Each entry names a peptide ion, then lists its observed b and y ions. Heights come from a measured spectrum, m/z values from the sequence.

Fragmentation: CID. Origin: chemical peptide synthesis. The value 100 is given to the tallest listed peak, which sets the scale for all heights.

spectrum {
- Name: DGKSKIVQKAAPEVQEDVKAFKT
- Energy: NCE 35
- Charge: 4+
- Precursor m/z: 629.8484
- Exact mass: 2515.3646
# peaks
(198.118, 1) [y3^2]
(210.459, 1) [b6^3]
(243.482, 1) [b7^3]
(248.160, 8) [y2]
(270.157, 1) [y7^3]
(286.168, 2) [b8^3]
(297.684, 5) [y5^2]
(301.151, 6) [b3]
(313.171, 1) [y8^3]
(315.184, 1) [b6^2]
(347.218, 36) [y6^2]
(376.224, 2) [b11^3]
(388.183, 9) [b4]
(395.229, 3) [y3]
(404.732, 8) [y7^2]
(428.748, 7) [b8^2]
(431.894, 3) [y11^3]
(451.589, 14) [b13^3]
(464.245, 6) [y12^3]
(466.266, 20) [y4]
(469.253, 19) [y8^2]
(484.612, 45) [b14^3]
(487.924, 1) [y13^3]
(492.795, 42) [b9^2]
(516.278, 12) [b5]
(527.298, 59) [b15^3]
(528.314, 33) [b10^2]
(533.282, 18) [y9^2]
(563.833, 96) [b11^2]
(570.312, 24) [b16^3]
(582.817, 38) [y10^2]
(594.361, 31) [y5]
(596.988, 72) [y16^3]
(608.655, 47) [b17^3]
(612.359, 38) [b12^2]
(629.362, 1) [b6]
(641.678, 7) [b18^3]
(647.338, 3) [y11^2]
(667.705, 17) [y18^3]
(676.880, 65) [b13^2]
(684.376, 12) [b19^3]
(693.429, 16) [y6]
(695.864, 89) [y12^2]
(708.055, 23) [b20^3]
(710.404, 100) [y19^3]
(726.414, 82) [b14^2]
(728.430, 20) [b7]
(731.383, 43) [y13^2]
(739.414, 99) [y20^3]
(757.078, 83) [b21^3]
(766.901, 56) [y14^2]
(782.113, 20) [y21^3]
(790.444, 37) [b15^2]
(801.120, 13) [y22^3]
(808.456, 46) [y7]
(830.949, 16) [y15^2]
(854.965, 19) [b16^2]
(856.489, 25) [b8]
(894.978, 5) [y16^2]
(912.479, 62) [b17^2]
(937.499, 33) [y8]
(944.512, 2) [y17^2]
(962.013, 35) [b18^2]
(984.584, 6) [b9]
(1055.621, 3) [b10]
(1061.579, 5) [b20^2]
(1065.557, 8) [y9]
(1108.618, 1) [y20^2]
(1126.658, 15) [b11]
(1135.113, 15) [b21^2]
(1164.626, 4) [y10]
(1199.160, 1) [b22^2]
(1390.721, 1) [y12]
(1451.822, 1) [b14]
}

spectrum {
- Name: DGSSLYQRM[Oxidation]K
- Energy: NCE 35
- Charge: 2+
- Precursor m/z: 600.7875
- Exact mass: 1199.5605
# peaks
(173.056, 1) [b2]
(260.088, 1) [b3]
(294.148, 2) [y2]
(347.120, 1) [b4]
(371.189, 1) [y5^2]
(427.731, 3) [y6^2]
(450.249, 5) [y3]
(454.217, 1) [b8^2]
(460.204, 2) [b5]
(471.247, 6) [y7^2]
(514.763, 12) [y8^2]
(527.735, 1) [b9^2]
(543.274, 100) [y9^2]
(578.308, 14) [y4]
(623.267, 1) [b6]
(741.371, 18) [y5]
(751.326, 1) [b7]
(854.455, 4) [y6]
(907.427, 5) [b8]
(941.487, 2) [y7]
(1028.519, 1) [y8]
(1054.462, 3) [b9]
(1085.541, 1) [y9]
}

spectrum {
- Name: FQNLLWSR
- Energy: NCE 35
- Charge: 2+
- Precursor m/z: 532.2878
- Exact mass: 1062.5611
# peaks
(175.119, 1) [y1]
(262.151, 17) [y2]
(276.134, 40) [b2]
(281.161, 1) [y4^2]
(337.703, 1) [y5^2]
(390.177, 10) [b3]
(394.724, 1) [y6^2]
(448.230, 49) [y3]
(458.754, 5) [y7^2]
(503.261, 20) [b4]
(561.314, 46) [y4]
(616.345, 19) [b5]
(674.398, 18) [y5]
(788.441, 100) [y6]
(802.425, 10) [b6]
(889.457, 1) [b7]
(916.500, 3) [y7]
}

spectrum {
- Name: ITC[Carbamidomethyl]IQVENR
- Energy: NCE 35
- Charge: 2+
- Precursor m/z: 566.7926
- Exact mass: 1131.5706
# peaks
(175.119, 9) [y1]
(215.139, 24) [b2]
(259.140, 3) [y4^2]
(289.162, 41) [y2]
(323.169, 4) [y5^2]
(375.170, 40) [b3]
(418.204, 100) [y3]
(459.727, 37) [y7^2]
(488.254, 33) [b4]
(510.251, 72) [y8^2]
(517.273, 80) [y4]
(616.312, 21) [b5]
(645.331, 82) [y5]
(715.381, 27) [b6]
(758.416, 56) [y6]
(844.423, 9) [b7]
(918.446, 46) [y7]
(958.466, 5) [b8]
(1019.494, 1) [y8]
}